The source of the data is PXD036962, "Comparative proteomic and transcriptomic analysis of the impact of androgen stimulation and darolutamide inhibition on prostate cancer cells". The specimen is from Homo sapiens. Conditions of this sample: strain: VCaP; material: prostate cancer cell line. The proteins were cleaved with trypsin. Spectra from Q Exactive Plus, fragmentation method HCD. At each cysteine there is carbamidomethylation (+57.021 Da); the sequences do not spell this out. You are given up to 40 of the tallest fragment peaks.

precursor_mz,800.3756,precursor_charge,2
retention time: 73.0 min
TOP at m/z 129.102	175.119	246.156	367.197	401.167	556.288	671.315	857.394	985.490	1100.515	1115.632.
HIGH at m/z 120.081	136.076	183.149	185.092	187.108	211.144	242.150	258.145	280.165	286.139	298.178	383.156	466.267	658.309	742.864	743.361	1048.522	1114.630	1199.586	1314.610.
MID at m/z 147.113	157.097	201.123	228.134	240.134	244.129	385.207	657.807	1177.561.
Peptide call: N[Deamidated]GIDVDKWDYFAR (confident)
Modifications: deamidation on N1
Elemental formula: C73H102N18O23
Mass error: +0.1 ppm
Backbone bonds with an ion: 10 of 12
From protein: Deoxynucleoside triphosphate triphosphohydrolase SAMHD1 (SAMHD1, Q9Y3Z3)
Residues: 306-318
Protein's organism: Homo sapiens
Observed mass: 1598.737 Da
Fragment assignments:
120.081 → imm. F
136.076 → imm. Y
175.119 → y1+
244.129 → internal-DK
246.156 → y2+
258.145 → a3+
286.139 → b3+
383.156 → b4-H2O+
385.207 → internal-GIDV
401.167 → b4+
556.288 → y4+
657.807 → y10++
658.309 → y10++ 13C
671.315 → y5+
742.864 → y12++
743.361 → b7+
857.394 → y6+
985.490 → y7+
1100.515 → y8+
1199.586 → y9+
1314.610 → y10+